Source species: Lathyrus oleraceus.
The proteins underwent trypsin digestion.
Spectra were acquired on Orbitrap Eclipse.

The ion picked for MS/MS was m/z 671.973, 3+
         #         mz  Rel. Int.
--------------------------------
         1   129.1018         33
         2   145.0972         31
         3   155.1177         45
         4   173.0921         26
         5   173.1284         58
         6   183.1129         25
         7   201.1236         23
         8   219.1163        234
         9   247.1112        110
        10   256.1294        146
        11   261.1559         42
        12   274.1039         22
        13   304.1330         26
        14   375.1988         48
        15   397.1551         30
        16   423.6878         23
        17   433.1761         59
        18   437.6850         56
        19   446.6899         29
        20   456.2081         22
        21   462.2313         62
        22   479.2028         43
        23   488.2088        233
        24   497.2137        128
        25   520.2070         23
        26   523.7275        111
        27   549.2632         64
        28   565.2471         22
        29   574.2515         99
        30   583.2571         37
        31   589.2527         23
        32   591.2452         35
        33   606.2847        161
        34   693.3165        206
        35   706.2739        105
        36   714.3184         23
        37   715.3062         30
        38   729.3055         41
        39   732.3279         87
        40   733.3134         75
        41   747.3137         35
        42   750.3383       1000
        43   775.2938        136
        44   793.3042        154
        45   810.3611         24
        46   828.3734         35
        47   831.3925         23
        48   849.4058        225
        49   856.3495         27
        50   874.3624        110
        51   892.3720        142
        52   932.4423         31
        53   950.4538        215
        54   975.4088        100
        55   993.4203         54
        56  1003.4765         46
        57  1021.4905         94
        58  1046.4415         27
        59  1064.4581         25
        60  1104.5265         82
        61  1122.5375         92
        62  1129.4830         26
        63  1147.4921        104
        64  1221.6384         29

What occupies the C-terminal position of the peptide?
K (lysine).

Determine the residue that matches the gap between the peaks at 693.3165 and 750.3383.
A residue mass of 57.0215, that of glycine (G), matches the observed gap of 57.0218.

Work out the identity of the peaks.
| m/z | ion |
|---|---|
| 261.16 | y2 |
| 375.20 | y3 |
| 462.23 | y4 |
| 549.26 | y5 |
| 606.28 | y6 |
| 693.32 | y7 |
| 750.34 | y8 |
| 849.41 | y9 |
| 950.45 | y10 |
| 1021.49 | y11 |
| 1122.54 | y12 |
| 247.11 | b2 |
| 304.13 | b3 |
| 433.18 | b4 |
| 520.21 | b5 |
| 591.25 | b6 |
| 706.27 | b7 |
| 793.30 | b8 |
| 892.37 | b9 |
| 993.42 | b10 |
| 1064.46 | b11 |
| 129.10 | y1-H2O |
| 589.25 | y6-NH3 |
| 732.33 | y8-H2O |
| 733.31 | y8-NH3 |
| 831.39 | y9-H2O |
| 932.44 | y10-H2O |
| 1003.48 | y11-H2O |
| 1104.53 | y12-H2O |
| 183.11 | b2-CH4SO |
| 456.21 | b5-CH4SO |
| 729.31 | b8-CH4SO |
| 775.29 | b8-H2O |
| 828.37 | b9-CH4SO |
| 874.36 | b9-H2O |
| 975.41 | b10-H2O |
| 1046.44 | b11-H2O |
| 1147.49 | b12-H2O |
| 219.12 | a2 |
| 145.10 | internal TA-CO |
| 173.09 | internal TA |
| 173.13 | internal VT-CO |
| 201.12 | internal VT |
| 274.10 | internal GES |

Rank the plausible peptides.
M(ox)VGESADSVTATVGSGSSNNK (prob. 0.99)

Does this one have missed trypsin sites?
Missed cleavages: none.